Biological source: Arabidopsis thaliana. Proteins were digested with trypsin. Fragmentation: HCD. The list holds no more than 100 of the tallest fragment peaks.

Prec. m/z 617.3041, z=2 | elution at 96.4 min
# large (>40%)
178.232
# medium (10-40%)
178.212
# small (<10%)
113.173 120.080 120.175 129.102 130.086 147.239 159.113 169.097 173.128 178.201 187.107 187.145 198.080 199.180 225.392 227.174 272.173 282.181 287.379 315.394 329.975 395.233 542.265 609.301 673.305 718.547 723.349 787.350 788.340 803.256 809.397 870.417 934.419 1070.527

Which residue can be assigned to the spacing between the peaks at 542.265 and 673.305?
Observed difference: 131.040. Matching residue: methionine (M). Residue mass: 131.040.

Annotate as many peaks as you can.
395.233 (y3 +TFK); 542.265 (y4 +M[Oxidation]); 673.305 (y5 +M); 787.350 (y6 +N); 934.419 (y7 +F); 187.107 (b2 +VS); 129.102 (y1-H2O); 130.086 (y1-NH3); 723.349 (y6-CH4SO); 870.417 (y7-CH4SO); 169.097 (b2-H2O); 282.181 (b3-H2O); 159.113 (a2); 120.080 (imm(F))

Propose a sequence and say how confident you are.
VSLFNMM[Oxidation]TFK (very likely)

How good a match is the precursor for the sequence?
The mass error is +0.2 ppm, as the calculated m/z is 617.3040.